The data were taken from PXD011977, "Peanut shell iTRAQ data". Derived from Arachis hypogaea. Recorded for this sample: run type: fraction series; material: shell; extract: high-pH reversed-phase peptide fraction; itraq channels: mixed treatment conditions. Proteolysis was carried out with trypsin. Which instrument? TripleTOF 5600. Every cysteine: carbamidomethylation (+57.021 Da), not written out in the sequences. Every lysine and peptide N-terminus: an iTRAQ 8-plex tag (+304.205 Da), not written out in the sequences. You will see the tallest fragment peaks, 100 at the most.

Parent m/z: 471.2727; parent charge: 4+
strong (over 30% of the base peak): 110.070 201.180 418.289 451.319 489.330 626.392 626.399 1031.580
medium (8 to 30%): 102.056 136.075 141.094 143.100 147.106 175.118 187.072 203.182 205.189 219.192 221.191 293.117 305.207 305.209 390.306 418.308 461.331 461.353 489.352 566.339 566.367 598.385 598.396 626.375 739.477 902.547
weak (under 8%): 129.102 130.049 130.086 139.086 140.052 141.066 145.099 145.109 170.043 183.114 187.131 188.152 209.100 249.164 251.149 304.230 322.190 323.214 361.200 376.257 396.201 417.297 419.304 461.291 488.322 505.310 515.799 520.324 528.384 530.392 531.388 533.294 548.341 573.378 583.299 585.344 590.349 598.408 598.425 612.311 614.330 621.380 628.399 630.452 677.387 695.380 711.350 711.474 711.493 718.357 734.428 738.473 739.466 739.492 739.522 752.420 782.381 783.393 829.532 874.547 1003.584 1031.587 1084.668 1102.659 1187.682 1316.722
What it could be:
1. LAHLYEVGEDK | 0.99
Precursor error: +8.5 ppm; Explained intensity: 52%; Bond coverage: 10 of 10; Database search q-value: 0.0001; Order not fixed by the main ion series: none
Explained peaks: 451.319 is y1, 566.339 is y2, 695.380 is y3, 752.420 is y4, 418.289 is b1, 489.330 is b2, 626.392 is b3, 739.477 is b4, 902.547 is b5, 1031.580 is b6, 1187.682 is b8, 1316.722 is b9, 548.341 is y2-H2O, 677.387 is y3-H2O, 585.344 is b8-H2O++, 390.306 is a1, 461.331 is a2, 598.396 is a3, 874.547 is a5, 1003.584 is a6, 187.072 is internal GE, 251.149 is internal HL, 322.190 is internal AHL, 102.056 is immonium E, 110.070 is immonium H, 136.075 is immonium Y